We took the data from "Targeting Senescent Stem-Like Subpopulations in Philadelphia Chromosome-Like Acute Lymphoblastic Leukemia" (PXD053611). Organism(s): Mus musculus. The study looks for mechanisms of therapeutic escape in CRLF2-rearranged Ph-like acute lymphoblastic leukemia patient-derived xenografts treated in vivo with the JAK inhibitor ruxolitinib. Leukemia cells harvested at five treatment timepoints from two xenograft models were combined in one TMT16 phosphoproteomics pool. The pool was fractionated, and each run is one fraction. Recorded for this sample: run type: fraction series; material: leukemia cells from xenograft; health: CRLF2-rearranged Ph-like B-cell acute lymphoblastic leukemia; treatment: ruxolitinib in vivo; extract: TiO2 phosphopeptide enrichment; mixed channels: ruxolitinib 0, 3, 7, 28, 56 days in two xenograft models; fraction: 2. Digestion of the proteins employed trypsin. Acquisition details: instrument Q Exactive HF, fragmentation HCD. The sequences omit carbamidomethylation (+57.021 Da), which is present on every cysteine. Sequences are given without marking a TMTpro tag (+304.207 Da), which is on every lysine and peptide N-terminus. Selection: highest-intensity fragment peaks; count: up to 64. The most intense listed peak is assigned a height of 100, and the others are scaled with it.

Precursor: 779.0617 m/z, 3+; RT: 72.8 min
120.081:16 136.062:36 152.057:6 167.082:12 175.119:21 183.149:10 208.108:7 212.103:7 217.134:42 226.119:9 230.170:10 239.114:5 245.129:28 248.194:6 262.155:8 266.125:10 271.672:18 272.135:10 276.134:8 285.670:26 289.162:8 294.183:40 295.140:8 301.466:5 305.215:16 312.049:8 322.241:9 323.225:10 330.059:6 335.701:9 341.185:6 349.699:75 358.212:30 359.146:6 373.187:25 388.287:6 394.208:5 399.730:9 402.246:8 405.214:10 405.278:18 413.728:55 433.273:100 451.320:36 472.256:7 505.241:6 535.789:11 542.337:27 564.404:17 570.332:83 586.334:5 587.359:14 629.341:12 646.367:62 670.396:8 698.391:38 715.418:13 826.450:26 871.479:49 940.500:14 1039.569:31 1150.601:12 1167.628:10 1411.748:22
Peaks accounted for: 175.12 = y1 | 289.16 = y2 | 402.25 = y3 | 646.37 = y5 | 871.48 = y7 | 433.27 = b1 | 570.33 = b2 | 285.67 = b2++ | 698.39 = b3 | 349.70 = b3++ | 826.45 = b4 | 413.73 = b4++ | 535.79 = b6++ | 272.14 = y2-NH3 | 629.34 = y5-NH3 | 940.50 = y8-H3PO4 | 1039.57 = y9-H3PO4 | 1167.63 = y10-H3PO4 | 1411.75 = y12-H3PO4 | 341.19 = b3-NH3++ | 405.21 = b4-NH3++ | 405.28 = a1 | 542.34 = a2 | 670.40 = a3 | 217.13 = int. PF-CO | 226.12 = int. QP | 245.13 = int. PF | 266.13 = int. HQ | 276.13 = int. FQ | 358.21 = int. PFL | 373.19 = int. QPF | 472.26 = int. PFQV | 120.08 = imm F | 305.22 = whole tag
Leading candidate: QHQQPFQVS(+79.97)PQPFLNR, 99%
Modifications: phosphorylation on S9; Elemental formula: C96[13C]7H157N28[15N]2O30P; Mass error: +1.6 ppm; Cleavages seen: 10 of 15; Observed mass: 2334.163 Da